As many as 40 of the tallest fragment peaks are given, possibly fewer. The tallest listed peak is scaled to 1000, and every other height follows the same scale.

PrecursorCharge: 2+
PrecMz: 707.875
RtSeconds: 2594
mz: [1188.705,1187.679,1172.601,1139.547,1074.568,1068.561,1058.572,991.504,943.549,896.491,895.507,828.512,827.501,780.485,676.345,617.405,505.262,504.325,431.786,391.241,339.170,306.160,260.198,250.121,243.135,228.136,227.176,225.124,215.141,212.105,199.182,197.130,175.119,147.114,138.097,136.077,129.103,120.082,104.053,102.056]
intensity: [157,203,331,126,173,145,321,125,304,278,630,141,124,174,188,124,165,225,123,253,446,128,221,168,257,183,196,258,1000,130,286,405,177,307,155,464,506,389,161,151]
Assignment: ELNYDYLLMLK
Certainty: 99%
PTMs: none; Monoisotopic mass: 1413.7214 Da; Share of listed intensity explained: 63%; Bond coverage: 9 of 10; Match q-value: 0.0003; Neutral mass: 1413.735 Da; Stretches of unproven order: E1-L2
Labelled peaks: {"102.056": "a(1)", "104.053": "immonium M", "129.103": "y(1)-H2O", "136.077": "immonium Y", "147.114": "y(1)", "199.182": "int(LL-CO)", "215.141": "a(2)", "225.124": "b(2)-H2O", "227.176": "int(LL)", "228.136": "int(LN)", "243.135": "b(2)", "260.198": "y(2)", "339.170": "b(3)-H2O", "391.241": "y(3)", "504.325": "y(4)", "617.405": "y(5)", "780.485": "y(6)", "895.507": "y(7)", "1058.572": "y(8)", "1172.601": "y(9)"}

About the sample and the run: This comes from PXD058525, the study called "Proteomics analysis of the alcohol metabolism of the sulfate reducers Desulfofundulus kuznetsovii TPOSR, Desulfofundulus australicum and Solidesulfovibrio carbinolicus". Sample details: material: cells; genotype: wild type; treatment: electron donor: methanol; dose: 20 mM; medium: sulfate basal medium with cobalt and vitamin B12; time: mid-exponential phase. Digestion enzyme: trypsin. The instrument in this experiment was Orbitrap Exploris 480; ions were fragmented by HCD.